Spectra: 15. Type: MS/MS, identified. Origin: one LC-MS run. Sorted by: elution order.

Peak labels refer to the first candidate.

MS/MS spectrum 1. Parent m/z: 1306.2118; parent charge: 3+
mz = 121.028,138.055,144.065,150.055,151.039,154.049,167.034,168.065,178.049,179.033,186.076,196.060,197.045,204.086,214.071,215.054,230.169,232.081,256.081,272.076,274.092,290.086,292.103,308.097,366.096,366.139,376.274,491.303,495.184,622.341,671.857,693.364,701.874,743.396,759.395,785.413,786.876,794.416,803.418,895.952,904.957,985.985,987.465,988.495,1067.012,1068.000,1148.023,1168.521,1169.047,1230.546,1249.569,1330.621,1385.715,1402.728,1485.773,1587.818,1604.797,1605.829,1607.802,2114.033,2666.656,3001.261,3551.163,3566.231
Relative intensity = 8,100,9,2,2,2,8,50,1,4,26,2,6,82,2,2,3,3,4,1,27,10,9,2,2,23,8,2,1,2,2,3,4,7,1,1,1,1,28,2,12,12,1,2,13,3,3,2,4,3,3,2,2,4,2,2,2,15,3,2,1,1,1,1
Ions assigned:
* 376.274 = y1 +K(tmt)
* 491.303 = y2 +D
* 622.341 = y3 +M
* 759.395 = y4 +H
* 988.495 = y6 +TQ
* 138.055 = HexNAc fragment oxonium
* 144.065 = HexNAc fragment oxonium
* 168.065 = HexNAc-2H2O oxonium
* 186.076 = HexNAc-H2O oxonium
* 204.086 = HexNAc oxonium
* 274.092 = NeuAc-H2O oxonium
* 290.086 = NeuGc-H2O oxonium
* 292.103 = NeuAc oxonium
* 308.097 = NeuGc oxonium
* 366.139 = HexHexNAc oxonium
* 701.874 = Y0^2
* 803.418 = Y1^2
* 904.957 = Y2^2
* 985.985 = Y3^2
* 1067.012 = Y4^2
* 1148.023 = Y5^2
* 1402.728 = Y0
* 1605.829 = Y1
* 230.169 = cleaved tag
Possible sequences: {"(tmt)-N(HexNAc4Hex5NeuAc2NeuGc1)ATQHMDK(tmt) isolated at M+2": "90%"}
Organism: Bos taurus
Stretches of unproven order: N1-A2, T3-Q4

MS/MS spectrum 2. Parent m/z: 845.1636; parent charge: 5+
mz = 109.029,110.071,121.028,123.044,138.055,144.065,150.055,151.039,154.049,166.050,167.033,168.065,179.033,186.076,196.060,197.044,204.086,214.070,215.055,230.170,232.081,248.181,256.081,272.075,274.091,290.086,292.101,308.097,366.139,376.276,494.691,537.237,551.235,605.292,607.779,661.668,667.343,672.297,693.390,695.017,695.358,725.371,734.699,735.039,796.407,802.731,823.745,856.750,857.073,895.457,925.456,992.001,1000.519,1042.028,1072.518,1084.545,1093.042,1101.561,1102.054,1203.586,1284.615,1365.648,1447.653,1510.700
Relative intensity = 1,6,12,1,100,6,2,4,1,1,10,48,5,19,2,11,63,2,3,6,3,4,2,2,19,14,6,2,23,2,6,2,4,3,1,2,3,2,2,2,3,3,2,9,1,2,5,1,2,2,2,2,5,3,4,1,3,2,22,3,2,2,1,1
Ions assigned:
* 376.276 = y1 +K(tmt)
* 725.371 = b4
* 796.407 = b5 +A
* 925.456 = b6 +E
* 1072.518 = b7 +F
* 605.292 = b8^2 +H
* 1510.700 = b11 +VSD
* 138.055 = HexNAc fragment oxonium
* 144.065 = HexNAc fragment oxonium
* 168.065 = HexNAc-2H2O oxonium
* 186.076 = HexNAc-H2O oxonium
* 204.086 = HexNAc oxonium
* 274.091 = NeuAc-H2O oxonium
* 290.086 = NeuGc-H2O oxonium
* 292.101 = NeuAc oxonium
* 308.097 = NeuGc oxonium
* 366.139 = HexHexNAc oxonium
* 667.343 = Y0^3
* 735.039 = Y1^3
* 802.731 = Y2^3
* 856.750 = Y3^3
* 1000.519 = Y0^2
* 1102.054 = Y1^2
* 1203.586 = Y2^2
* 1284.615 = Y3^2
* 1365.648 = Y4^2
* 110.071 = immonium H
* 230.170 = cleaved tag
Possible sequences: {"(tmt)-HTEQAEFHVSDN(HexNAc4Hex5NeuAc1NeuGc1)K(tmt) isolated at M+1": "90%"}
Stretches of unproven order: H1-Q4, V9-D11

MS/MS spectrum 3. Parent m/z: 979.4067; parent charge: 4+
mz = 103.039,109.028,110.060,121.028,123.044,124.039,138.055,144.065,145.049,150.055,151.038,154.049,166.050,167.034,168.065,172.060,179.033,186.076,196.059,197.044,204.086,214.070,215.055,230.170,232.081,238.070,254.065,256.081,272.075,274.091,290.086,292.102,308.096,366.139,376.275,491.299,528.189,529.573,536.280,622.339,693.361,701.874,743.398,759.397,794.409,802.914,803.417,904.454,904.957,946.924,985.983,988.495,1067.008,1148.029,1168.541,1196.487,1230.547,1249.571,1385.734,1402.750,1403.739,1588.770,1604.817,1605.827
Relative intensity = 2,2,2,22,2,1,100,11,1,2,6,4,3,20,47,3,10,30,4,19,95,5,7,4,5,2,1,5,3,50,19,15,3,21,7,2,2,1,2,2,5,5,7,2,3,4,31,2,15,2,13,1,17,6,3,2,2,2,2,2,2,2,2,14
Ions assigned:
* 376.275 = y1 +K(tmt)
* 491.299 = y2 +D
* 622.339 = y3 +M
* 759.397 = y4 +H
* 988.495 = y6 +TQ
* 138.055 = HexNAc fragment oxonium
* 144.065 = HexNAc fragment oxonium
* 168.065 = HexNAc-2H2O oxonium
* 186.076 = HexNAc-H2O oxonium
* 204.086 = HexNAc oxonium
* 274.091 = NeuAc-H2O oxonium
* 290.086 = NeuGc-H2O oxonium
* 292.102 = NeuAc oxonium
* 308.096 = NeuGc oxonium
* 366.139 = HexHexNAc oxonium
* 528.189 = Hex2HexNAc oxonium
* 701.874 = Y0^2
* 803.417 = Y1^2
* 904.957 = Y2^2
* 985.983 = Y3^2
* 1067.008 = Y4^2
* 1148.029 = Y5^2
* 1402.750 = Y0
* 1605.827 = Y1
* 230.170 = cleaved tag
Possible sequences: {"(tmt)-N(HexNAc4Hex5NeuAc2NeuGc1)ATQHMDK(tmt)": "90%"}
Organism: Bos taurus
Stretches of unproven order: N1-A2, T3-Q4

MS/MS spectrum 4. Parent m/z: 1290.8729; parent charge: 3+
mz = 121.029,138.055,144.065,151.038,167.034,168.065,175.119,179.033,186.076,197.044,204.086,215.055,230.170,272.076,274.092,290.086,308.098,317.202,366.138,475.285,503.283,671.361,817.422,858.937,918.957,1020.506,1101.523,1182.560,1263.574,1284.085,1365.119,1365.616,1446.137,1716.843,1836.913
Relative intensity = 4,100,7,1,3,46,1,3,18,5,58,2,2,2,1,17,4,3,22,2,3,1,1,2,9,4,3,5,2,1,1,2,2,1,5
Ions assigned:
* 175.119 = y1 +R
* 317.202 = b1 +(tmt)-S
* 503.283 = b2 +W
* 671.361 = b4 +PA
* 1101.523 = b8
* 475.285 = a2
* 138.055 = HexNAc fragment oxonium
* 144.065 = HexNAc fragment oxonium
* 168.065 = HexNAc-2H2O oxonium
* 186.076 = HexNAc-H2O oxonium
* 204.086 = HexNAc oxonium
* 290.086 = NeuGc-H2O oxonium
* 308.098 = NeuGc oxonium
* 366.138 = HexHexNAc oxonium
* 817.422 = Y0^2
* 918.957 = Y1^2
* 1020.506 = Y2^2
* 1182.560 = Y4^2
* 1263.574 = Y5^2
* 1836.913 = Y1
* 230.170 = cleaved tag
Possible sequences: {"(tmt)-SWPAVGN(HexNAc4Hex5NeuGc2)C(cam)SSAIR": "90%"}
Organism: Bos taurus
Stretches of unproven order: P3-A4, V5-C8, S9-I12

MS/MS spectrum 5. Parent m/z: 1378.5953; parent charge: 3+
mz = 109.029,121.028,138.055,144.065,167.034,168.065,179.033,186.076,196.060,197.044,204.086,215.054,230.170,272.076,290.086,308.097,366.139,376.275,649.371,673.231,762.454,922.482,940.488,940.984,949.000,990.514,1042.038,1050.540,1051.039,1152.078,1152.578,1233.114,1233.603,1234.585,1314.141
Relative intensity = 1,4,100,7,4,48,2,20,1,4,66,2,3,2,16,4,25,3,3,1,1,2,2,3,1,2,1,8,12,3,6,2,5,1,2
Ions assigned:
* 376.275 = y1 +K(tmt)
* 649.371 = y4 +GSE
* 762.454 = y5 +I
* 922.482 = y6 +C(cam)
* 138.055 = HexNAc fragment oxonium
* 144.065 = HexNAc fragment oxonium
* 168.065 = HexNAc-2H2O oxonium
* 186.076 = HexNAc-H2O oxonium
* 204.086 = HexNAc oxonium
* 290.086 = NeuGc-H2O oxonium
* 308.097 = NeuGc oxonium
* 366.139 = HexHexNAc oxonium
* 949.000 = Y0^2
* 1050.540 = Y1^2
* 1152.078 = Y2^2
* 1233.114 = Y3^2
* 1314.141 = Y4^2
* 230.170 = cleaved tag
* 1051.039 = Y1^2 M+1
* 1152.578 = Y2^2 M+1
Possible sequences: {"(tmt)-N(HexNAc4Hex5NeuGc2)SSLC(cam)ALC(cam)IGSEK(tmt)": "90%"}
Organism: Bos taurus
Stretches of unproven order: N1-L7, G10-E12

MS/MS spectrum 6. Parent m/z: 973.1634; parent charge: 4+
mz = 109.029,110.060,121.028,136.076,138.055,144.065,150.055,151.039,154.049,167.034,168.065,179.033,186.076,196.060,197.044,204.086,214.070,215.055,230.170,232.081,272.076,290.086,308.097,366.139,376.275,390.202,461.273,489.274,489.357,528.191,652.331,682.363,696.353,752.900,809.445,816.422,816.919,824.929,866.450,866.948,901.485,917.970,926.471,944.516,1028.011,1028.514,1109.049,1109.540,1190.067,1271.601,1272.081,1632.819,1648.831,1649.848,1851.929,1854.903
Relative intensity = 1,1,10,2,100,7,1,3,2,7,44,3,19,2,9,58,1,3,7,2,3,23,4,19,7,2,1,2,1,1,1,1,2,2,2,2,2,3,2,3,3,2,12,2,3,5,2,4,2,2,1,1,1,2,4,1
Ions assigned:
* 376.275 = y1 +K(tmt)
* 489.357 = y2 +I
* 390.202 = b1 +(tmt)-C(cam)
* 489.274 = b2 +V
* 652.331 = b3 +Y
* 866.450 = y5-NH3
* 461.273 = a2
* 138.055 = HexNAc fragment oxonium
* 144.065 = HexNAc fragment oxonium
* 168.065 = HexNAc-2H2O oxonium
* 186.076 = HexNAc-H2O oxonium
* 204.086 = HexNAc oxonium
* 366.139 = HexHexNAc oxonium
* 528.191 = Hex2HexNAc oxonium
* 824.929 = Y0^2
* 926.471 = Y1^2
* 1028.011 = Y2^2
* 1109.049 = Y3^2
* 1190.067 = Y4^2
* 1648.831 = Y0
* 1851.929 = Y1
* 136.076 = immonium Y
* 230.170 = cleaved tag
* 1028.514 = Y2^2 M+1
* 1649.848 = Y0 M+1
Possible sequences: {"(tmt)-C(cam)VYNC(cam)SFIK(tmt) with an N-glycan of about 2239 Da, composition not settled, taking the precursor as the M+2 isotope peak": "90%"}

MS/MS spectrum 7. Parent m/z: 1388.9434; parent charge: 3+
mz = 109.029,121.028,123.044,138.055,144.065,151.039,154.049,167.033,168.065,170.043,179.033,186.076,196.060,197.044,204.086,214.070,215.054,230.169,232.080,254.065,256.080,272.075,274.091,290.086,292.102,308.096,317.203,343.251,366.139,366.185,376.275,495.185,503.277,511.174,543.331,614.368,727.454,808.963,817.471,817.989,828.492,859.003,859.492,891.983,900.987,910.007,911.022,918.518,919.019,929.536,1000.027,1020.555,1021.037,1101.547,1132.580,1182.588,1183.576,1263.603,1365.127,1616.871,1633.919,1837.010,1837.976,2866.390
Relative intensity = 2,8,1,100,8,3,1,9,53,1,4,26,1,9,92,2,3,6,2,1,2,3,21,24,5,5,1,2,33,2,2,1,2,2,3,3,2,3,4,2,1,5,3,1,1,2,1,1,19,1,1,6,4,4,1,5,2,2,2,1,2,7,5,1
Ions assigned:
* 376.275 = y1 +K(tmt)
* 343.251 = b1 +(tmt)-L
* 543.331 = b3 +AE
* 614.368 = b4 +A
* 727.454 = b5 +L
* 828.492 = b6 +T
* 929.536 = b7 +T
* 138.055 = HexNAc fragment oxonium
* 144.065 = HexNAc fragment oxonium
* 168.065 = HexNAc-2H2O oxonium
* 186.076 = HexNAc-H2O oxonium
* 204.086 = HexNAc oxonium
* 274.091 = NeuAc-H2O oxonium
* 292.102 = NeuAc oxonium
* 366.139 = HexHexNAc oxonium
* 817.471 = Y0^2
* 919.019 = Y1^2
* 1020.555 = Y2^2
* 1837.010 = Y1
* 230.169 = cleaved tag
Possible sequences: {"(tmt)-LAEALTTSQNK(tmt), glycosylated (about 2530 Da of glycan, composition uncertain), taking the precursor as the M+1 isotope peak": "90%"}

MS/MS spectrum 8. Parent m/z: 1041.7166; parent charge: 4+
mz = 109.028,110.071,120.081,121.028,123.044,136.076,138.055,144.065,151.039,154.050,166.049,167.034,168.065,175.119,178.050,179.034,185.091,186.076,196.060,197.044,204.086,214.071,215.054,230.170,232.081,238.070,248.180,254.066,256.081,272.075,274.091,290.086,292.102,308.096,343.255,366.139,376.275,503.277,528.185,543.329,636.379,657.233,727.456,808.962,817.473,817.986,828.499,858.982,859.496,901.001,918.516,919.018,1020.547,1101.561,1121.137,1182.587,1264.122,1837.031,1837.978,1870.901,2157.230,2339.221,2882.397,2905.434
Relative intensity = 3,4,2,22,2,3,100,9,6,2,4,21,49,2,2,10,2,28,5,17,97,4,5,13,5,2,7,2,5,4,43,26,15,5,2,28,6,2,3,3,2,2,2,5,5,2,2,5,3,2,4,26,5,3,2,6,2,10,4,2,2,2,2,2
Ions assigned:
* 376.275 = y1 +K(tmt)
* 343.255 = b1 +(tmt)-L
* 543.329 = b3 +AE
* 727.456 = b5 +AL
* 828.499 = b6 +T
* 138.055 = HexNAc fragment oxonium
* 144.065 = HexNAc fragment oxonium
* 168.065 = HexNAc-2H2O oxonium
* 186.076 = HexNAc-H2O oxonium
* 204.086 = HexNAc oxonium
* 274.091 = NeuAc-H2O oxonium
* 290.086 = NeuGc-H2O oxonium
* 292.102 = NeuAc oxonium
* 308.096 = NeuGc oxonium
* 366.139 = HexHexNAc oxonium
* 528.185 = Hex2HexNAc oxonium
* 657.233 = HexHexNAcNeuAc oxonium
* 817.473 = Y0^2
* 919.018 = Y1^2
* 1020.547 = Y2^2
* 1837.031 = Y1
* 230.170 = cleaved tag
Possible sequences: {"(tmt)-LAEALTTSQN(HexNAc4Hex5NeuAc1NeuGc2)K(tmt) isolated at M+2": "90%"}
Organism: Bos taurus
Stretches of unproven order: A2-E3, A4-L5, T7-N10

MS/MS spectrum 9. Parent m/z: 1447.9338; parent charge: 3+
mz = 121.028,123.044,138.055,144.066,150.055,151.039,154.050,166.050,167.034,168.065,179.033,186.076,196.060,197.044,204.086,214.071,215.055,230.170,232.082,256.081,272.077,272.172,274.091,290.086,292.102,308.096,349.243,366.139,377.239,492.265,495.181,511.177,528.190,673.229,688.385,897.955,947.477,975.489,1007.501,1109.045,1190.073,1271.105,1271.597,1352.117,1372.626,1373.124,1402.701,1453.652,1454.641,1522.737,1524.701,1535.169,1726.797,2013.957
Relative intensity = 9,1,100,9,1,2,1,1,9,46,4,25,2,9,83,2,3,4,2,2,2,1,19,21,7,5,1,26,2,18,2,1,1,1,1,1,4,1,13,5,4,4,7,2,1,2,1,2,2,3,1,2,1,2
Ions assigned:
* 272.172 = y2 +PR
* 377.239 = b1 +(tmt)-F
* 492.265 = b2 +D
* 688.385 = b4 +PV
* 975.489 = b7 +TGE
* 1522.737 = b12-NH3
* 349.243 = a1
* 138.055 = HexNAc fragment oxonium
* 144.066 = HexNAc fragment oxonium
* 168.065 = HexNAc-2H2O oxonium
* 186.076 = HexNAc-H2O oxonium
* 204.086 = HexNAc oxonium
* 274.091 = NeuAc-H2O oxonium
* 292.102 = NeuAc oxonium
* 366.139 = HexHexNAc oxonium
* 528.190 = Hex2HexNAc oxonium
* 1007.501 = Y1^2
* 1109.045 = Y2^2
* 1190.073 = Y3^2
* 1352.117 = Y5^2
* 230.170 = cleaved tag
Possible sequences: {"(tmt)-FDPVTGEVNSTYPR plus an N-glycan near 2530 Da; its composition is open, taking the precursor as the M+1 isotope peak": "90%"}

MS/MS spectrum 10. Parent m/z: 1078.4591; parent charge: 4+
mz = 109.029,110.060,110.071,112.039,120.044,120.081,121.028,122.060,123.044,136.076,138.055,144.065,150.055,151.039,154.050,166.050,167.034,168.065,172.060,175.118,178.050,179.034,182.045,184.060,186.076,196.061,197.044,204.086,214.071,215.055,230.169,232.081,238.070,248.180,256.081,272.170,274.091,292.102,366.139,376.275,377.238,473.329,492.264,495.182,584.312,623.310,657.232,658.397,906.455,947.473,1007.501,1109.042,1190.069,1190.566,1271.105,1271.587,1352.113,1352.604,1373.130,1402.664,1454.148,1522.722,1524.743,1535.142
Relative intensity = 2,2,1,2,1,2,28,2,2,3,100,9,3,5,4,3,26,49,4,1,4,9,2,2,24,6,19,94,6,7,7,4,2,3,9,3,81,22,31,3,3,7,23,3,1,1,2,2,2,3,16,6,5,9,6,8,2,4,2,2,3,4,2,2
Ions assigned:
* 175.118 = y1 +R
* 272.170 = y2 +P
* 623.310 = y5 +STY
* 377.238 = b1 +(tmt)-F
* 492.264 = b2 +D
* 1522.722 = b12-NH3
* 138.055 = HexNAc fragment oxonium
* 144.065 = HexNAc fragment oxonium
* 168.065 = HexNAc-2H2O oxonium
* 186.076 = HexNAc-H2O oxonium
* 204.086 = HexNAc oxonium
* 366.139 = HexHexNAc oxonium
* 1007.501 = Y1^2
* 1109.042 = Y2^2
* 1190.069 = Y3^2
* 1352.113 = Y5^2
* 120.081 = immonium F
* 136.076 = immonium Y
* 230.169 = cleaved tag
* 1190.566 = Y3^2 M+1
* 1352.604 = Y5^2 M+1
Possible sequences: {"(tmt)-FDPVTGEVNSTYPR, glycosylated (about 2499 Da of glycan, composition uncertain), taking the precursor as the M+1 isotope peak": "90%"}

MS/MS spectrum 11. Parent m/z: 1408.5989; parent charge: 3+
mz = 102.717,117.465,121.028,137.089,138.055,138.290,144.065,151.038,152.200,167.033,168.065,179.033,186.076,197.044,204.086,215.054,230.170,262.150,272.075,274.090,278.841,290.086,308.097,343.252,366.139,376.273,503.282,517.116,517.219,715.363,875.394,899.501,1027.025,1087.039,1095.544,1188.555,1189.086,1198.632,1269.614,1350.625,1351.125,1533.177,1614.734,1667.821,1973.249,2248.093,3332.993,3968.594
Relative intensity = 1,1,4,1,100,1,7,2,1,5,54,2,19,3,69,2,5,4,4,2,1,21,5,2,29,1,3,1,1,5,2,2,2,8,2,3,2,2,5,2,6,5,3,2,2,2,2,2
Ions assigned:
* 262.150 = y2 +SR
* 343.252 = b1 +(tmt)-L
* 503.282 = b2 +C(cam)
* 715.363 = b4 +PD
* 875.394 = b5 +C(cam)
* 138.055 = HexNAc fragment oxonium
* 144.065 = HexNAc fragment oxonium
* 168.065 = HexNAc-2H2O oxonium
* 186.076 = HexNAc-H2O oxonium
* 204.086 = HexNAc oxonium
* 290.086 = NeuGc-H2O oxonium
* 308.097 = NeuGc oxonium
* 366.139 = HexHexNAc oxonium
* 1087.039 = Y1^2
* 1269.614 = Y3^2
* 1350.625 = Y4^2
* 230.170 = cleaved tag
* 1351.125 = Y4^2 M+1
Possible sequences: {"(tmt)-LC(cam)PDC(cam)PLLAPLN(HexNAc4Hex7NeuGc1)DSR": "90%"}
Organism: Bos taurus
Stretches of unproven order: P3-D4, P6-D13, S14-R15

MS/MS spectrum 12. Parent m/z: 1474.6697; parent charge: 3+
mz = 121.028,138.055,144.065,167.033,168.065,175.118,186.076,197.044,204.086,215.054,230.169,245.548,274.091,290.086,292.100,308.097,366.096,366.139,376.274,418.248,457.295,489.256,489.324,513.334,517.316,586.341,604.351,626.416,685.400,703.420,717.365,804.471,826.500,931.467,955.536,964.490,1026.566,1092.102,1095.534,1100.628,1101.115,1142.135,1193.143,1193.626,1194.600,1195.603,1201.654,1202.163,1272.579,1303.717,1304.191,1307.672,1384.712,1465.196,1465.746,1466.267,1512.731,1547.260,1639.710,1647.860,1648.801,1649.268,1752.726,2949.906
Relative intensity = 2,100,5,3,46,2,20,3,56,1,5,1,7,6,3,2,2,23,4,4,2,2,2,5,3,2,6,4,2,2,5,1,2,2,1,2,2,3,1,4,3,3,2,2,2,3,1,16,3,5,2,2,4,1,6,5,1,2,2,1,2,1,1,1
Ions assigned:
* 376.274 = y1 +K(tmt)
* 513.334 = y2 +H
* 626.416 = y3 +I
* 826.500 = y5 +AE
* 955.536 = y6 +E
* 1026.566 = y7 +A
* 457.295 = b3 +(tmt)-GLG
* 138.055 = HexNAc fragment oxonium
* 144.065 = HexNAc fragment oxonium
* 168.065 = HexNAc-2H2O oxonium
* 186.076 = HexNAc-H2O oxonium
* 204.086 = HexNAc oxonium
* 274.091 = NeuAc-H2O oxonium
* 290.086 = NeuGc-H2O oxonium
* 292.100 = NeuAc oxonium
* 308.097 = NeuGc oxonium
* 366.139 = HexHexNAc oxonium
* 1100.628 = Y0^2
* 1202.163 = Y1^2
* 1384.712 = Y3^2
* 1465.746 = Y4^2
* 230.169 = cleaved tag
Possible sequences: {"(tmt)-GLGFN(HexNAc4Hex5NeuAc1NeuGc1)LTELAEAEIHK(tmt) isolated at M+1": "90%"}
Organism: Bos taurus
Stretches of unproven order: G1-G3, F4-L9, A12-E13

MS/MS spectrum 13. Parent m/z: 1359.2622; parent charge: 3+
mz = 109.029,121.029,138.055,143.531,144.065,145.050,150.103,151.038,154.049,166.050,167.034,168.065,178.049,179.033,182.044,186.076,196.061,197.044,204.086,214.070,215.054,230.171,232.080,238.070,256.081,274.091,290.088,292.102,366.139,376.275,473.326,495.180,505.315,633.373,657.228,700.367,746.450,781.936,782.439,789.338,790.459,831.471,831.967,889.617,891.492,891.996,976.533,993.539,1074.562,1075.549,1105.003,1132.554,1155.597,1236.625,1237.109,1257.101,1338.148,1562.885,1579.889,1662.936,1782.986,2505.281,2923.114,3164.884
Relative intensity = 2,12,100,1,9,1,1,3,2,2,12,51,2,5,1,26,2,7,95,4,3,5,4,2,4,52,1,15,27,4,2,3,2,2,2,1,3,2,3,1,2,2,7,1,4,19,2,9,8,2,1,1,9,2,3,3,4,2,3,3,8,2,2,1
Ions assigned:
* 376.275 = y1 +K(tmt)
* 505.315 = y2 +E
* 633.373 = y3 +Q
* 746.450 = y4 +I
* 976.533 = y6 +TE
* 138.055 = HexNAc fragment oxonium
* 144.065 = HexNAc fragment oxonium
* 168.065 = HexNAc-2H2O oxonium
* 186.076 = HexNAc-H2O oxonium
* 204.086 = HexNAc oxonium
* 274.091 = NeuAc-H2O oxonium
* 292.102 = NeuAc oxonium
* 366.139 = HexHexNAc oxonium
* 657.228 = HexHexNAcNeuAc oxonium
* 790.459 = Y0^2
* 891.996 = Y1^2
* 993.539 = Y2^2
* 1074.562 = Y3^2
* 1155.597 = Y4^2
* 1236.625 = Y5^2
* 1579.889 = Y0
* 1782.986 = Y1
* 230.171 = cleaved tag
Possible sequences: {"(tmt)-FN(HexNAc4Hex5NeuAc3)LTEIQEK(tmt)": "90%"}
Stretches of unproven order: F1-L3, T4-E5

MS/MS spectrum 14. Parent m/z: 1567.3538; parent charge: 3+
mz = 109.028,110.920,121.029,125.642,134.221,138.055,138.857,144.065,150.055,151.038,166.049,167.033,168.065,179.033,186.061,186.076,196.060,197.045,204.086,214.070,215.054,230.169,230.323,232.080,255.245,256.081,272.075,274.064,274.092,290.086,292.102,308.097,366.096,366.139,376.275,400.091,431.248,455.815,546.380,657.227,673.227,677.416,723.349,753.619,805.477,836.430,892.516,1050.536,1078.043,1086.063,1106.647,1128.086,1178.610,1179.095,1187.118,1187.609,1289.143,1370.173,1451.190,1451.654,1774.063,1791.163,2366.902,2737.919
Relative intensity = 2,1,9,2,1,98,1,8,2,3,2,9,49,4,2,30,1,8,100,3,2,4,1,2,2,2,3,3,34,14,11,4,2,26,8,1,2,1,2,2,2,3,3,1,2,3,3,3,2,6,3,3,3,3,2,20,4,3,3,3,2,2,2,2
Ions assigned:
* 376.275 = y1 +K(tmt)
* 546.380 = y3 +GI
* 677.416 = y4 +M
* 805.477 = y5 +Q
* 892.516 = y6 +S
* 1106.647 = y8 +TL
* 431.248 = b2 +(tmt)-SN
* 723.349 = b4 +YE
* 836.430 = b5 +L
* 138.055 = HexNAc fragment oxonium
* 144.065 = HexNAc fragment oxonium
* 168.065 = HexNAc-2H2O oxonium
* 186.076 = HexNAc-H2O oxonium
* 204.086 = HexNAc oxonium
* 274.092 = NeuAc-H2O oxonium
* 292.102 = NeuAc oxonium
* 366.139 = HexHexNAc oxonium
* 657.227 = HexHexNAcNeuAc oxonium
* 1086.063 = Y0^2
* 1187.609 = Y1^2
* 1289.143 = Y2^2
* 1370.173 = Y3^2
* 1451.190 = Y4^2
* 230.169 = cleaved tag
Possible sequences: {"(tmt)-SNYELNDTLSQMGIK(tmt) plus an N-glycan near 2529 Da; its composition is open": "90%"}

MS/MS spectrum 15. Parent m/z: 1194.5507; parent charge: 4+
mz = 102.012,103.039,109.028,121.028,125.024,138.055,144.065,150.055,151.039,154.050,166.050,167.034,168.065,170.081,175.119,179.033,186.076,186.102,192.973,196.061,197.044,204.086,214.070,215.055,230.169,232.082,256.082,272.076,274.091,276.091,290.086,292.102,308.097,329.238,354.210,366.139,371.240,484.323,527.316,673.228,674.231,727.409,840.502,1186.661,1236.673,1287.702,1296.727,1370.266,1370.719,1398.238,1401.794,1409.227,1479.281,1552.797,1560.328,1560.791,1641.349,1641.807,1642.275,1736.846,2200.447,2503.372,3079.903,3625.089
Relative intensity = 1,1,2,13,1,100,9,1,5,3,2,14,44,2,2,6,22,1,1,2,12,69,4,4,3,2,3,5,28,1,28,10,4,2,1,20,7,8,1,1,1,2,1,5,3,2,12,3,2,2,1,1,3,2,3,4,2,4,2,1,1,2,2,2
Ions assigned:
* 175.119 = y1 +R
* 371.240 = y3 +PV
* 484.323 = y4 +I
* 727.409 = y6 +QD
* 840.502 = y7 +L
* 1401.794 = y12
* 329.238 = b1 +(tmt)-V
* 354.210 = y3-NH3
* 138.055 = HexNAc fragment oxonium
* 144.065 = HexNAc fragment oxonium
* 168.065 = HexNAc-2H2O oxonium
* 186.076 = HexNAc-H2O oxonium
* 204.086 = HexNAc oxonium
* 366.139 = HexHexNAc oxonium
* 1296.727 = Y1^2
* 1479.281 = Y3^2
* 1560.328 = Y4^2
* 1641.349 = Y5^2
* 230.169 = cleaved tag
Possible sequences: {"(tmt)-VTNETLTLTFTVLQDIPVR with an N-glycan of about 2385 Da, composition not settled, taking the precursor as the M+1 isotope peak": "90%"}

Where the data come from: Sample origin: Bos taurus. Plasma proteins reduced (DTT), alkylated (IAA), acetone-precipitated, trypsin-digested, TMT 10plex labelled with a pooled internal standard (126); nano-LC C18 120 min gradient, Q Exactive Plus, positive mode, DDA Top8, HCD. Conditions of this sample: strain: Holstein; material: blood plasma. Digested with trypsin. Instrument | Q Exactive Plus.